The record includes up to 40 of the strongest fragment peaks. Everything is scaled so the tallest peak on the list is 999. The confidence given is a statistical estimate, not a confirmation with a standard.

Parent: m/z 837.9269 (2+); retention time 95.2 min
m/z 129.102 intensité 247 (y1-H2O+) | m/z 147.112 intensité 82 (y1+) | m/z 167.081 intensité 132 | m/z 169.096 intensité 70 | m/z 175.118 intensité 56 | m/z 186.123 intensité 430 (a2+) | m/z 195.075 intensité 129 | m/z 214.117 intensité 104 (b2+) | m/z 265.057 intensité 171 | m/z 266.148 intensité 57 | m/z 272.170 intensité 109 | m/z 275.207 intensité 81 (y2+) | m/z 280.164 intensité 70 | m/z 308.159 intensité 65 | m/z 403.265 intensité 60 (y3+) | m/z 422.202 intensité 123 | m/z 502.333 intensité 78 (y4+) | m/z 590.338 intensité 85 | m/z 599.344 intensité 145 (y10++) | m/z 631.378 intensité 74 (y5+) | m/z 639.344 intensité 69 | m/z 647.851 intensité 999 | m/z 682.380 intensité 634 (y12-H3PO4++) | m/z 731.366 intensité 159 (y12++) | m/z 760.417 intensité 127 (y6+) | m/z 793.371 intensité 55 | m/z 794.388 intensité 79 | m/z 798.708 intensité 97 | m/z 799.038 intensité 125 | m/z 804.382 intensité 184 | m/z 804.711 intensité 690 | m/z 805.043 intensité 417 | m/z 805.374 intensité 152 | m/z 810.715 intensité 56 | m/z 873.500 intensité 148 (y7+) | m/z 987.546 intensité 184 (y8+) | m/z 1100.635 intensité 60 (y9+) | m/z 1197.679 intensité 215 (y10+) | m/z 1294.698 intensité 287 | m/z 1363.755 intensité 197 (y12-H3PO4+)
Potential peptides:
- NVPS[Phospho]PLNLEEVQKK, 99%
PTMs: phosphorylation on S4; Molecular formula: C70H120N19O26P; Calculated monoisotopic mass: 1673.8390 Da; Error: +0.2 ppm; Matched intensity: 41%; Bond coverage: 11 of 13; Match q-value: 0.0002; Residues whose order the peaks leave open: N1-V2, P3-S4

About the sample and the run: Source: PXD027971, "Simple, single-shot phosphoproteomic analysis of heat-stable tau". The study's record names Macaca mulatta and Rattus norvegicus. Sample details: material: dorsolateral prefrontal cortex; time: 25.3 years of age; age group: aged; extract: heat-stable fraction, TiO2 phosphopeptide enrichment. Protein digestion was performed with trypsin. Acquisition instrument: Q Exactive.